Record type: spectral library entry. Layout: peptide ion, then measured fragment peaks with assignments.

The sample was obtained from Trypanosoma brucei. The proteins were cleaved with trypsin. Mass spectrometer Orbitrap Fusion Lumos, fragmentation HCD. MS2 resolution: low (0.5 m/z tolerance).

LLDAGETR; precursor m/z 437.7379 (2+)
102.20 3
110.22 5
112.21 3
113.15 3
115.19 3
116.21 3
120.21 1
129.19 5
130.19 2
131.19 1
136.21 2
141.19 2
144.17 3
147.24 1
157.21 2 y1-H2O
158.15 10 y1-NH3
159.16 7
173.17 2
175.20 25 y1
176.20 2
183.22 3
185.20 2
187.15 12
198.40 2
199.29 80 a2
200.23 8
201.16 6
213.17 2
215.21 2
216.20 3
217.18 2
225.18 1
226.27 2
227.24 12 b2
228.18 2
229.19 7
230.17 2
231.20 2
232.20 3
234.24 1
241.23 3
242.21 2
244.14 10
245.14 1
258.15 4
259.15 19 y2-NH3
260.11 3
270.20 3
272.24 2
276.24 53 y2
277.22 6
288.20 5
300.21 2
309.08 1
310.11 1
324.20 2
327.19 2
341.20 2
342.25 6 b3
345.19 3
352.20 1
359.20 2
370.21 3
373.18 5
384.22 2
388.22 2
405.26 2 y3
409.21 2
410.20 2
419.28 1
420.25 3
427.26 4
428.29 2
445.27 5 y4-NH3
446.26 2 y4-NH3 M+1
447.35 2
456.22 2
462.31 18 y4
463.28 3 y4 M+1
474.24 2
489.31 2
498.31 2
515.32 2 y5-H2O
516.32 5 y5-NH3
533.36 80 y5
534.30 18 y5 M+1
535.08 1
569.30 2
587.32 2
604.34 2
613.32 2
630.37 5 y6-H2O
631.33 8 y6-NH3
632.37 3 y6-NH3 M+1
648.35 100 y6
649.31 32 y6 M+1
743.39 2
744.38 2
761.42 21 y7
762.38 9 y7 M+1
Chance of being right: 99%

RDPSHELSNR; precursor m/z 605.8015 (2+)
129.07 71 a1
130.11 9
157.05 11 y1-H2O
158.07 13 y1-NH3
175.14 26 y1
200.14 13
212.09 10
213.08 7
226.19 16
227.14 11
255.08 10 b2-NH3
272.17 65 b2
273.13 9
327.25 7
353.02 8
361.87 14
373.02 9
409.33 8
418.17 7
432.18 7
441.14 8
442.27 7
443.27 7
453.17 11
454.25 8
455.03 13
458.18 9
461.98 23
465.78 9
468.52 13
470.16 19
472.07 11
473.05 8
475.35 8
476.30 9
477.21 8
480.21 7
485.03 12
486.04 11
486.93 15
489.25 23 y4
490.14 8 y4 M+1
491.32 8
492.19 15
496.32 9
498.15 10
499.02 9
500.33 10
503.14 9
504.09 8
505.01 23
507.08 8
508.92 9
510.08 17
512.10 13
518.43 9
519.16 9
521.14 10
522.92 8
524.31 10
526.36 9
527.34 10
528.29 17
531.08 8
534.08 11
534.86 8
541.31 8
542.42 12
545.11 7
546.26 10
547.39 10
556.11 7
557.23 7
558.12 11
559.35 8
561.34 9
564.37 8
566.34 9
567.30 12
569.49 13
573.45 8
576.07 16
579.72 12
587.38 30
588.42 39
589.20 10
596.58 30 prec-H2O²⁺
597.49 100
722.32 11 b6
723.30 8
894.53 7 a8
921.53 8 y8-H2O
922.56 7
939.51 80 y8
940.49 32 y8 M+1
1036.51 10 b9
1037.59 7
1053.60 10
1054.71 12 y9
1055.60 7 y9 M+1
Chance of being right: 99%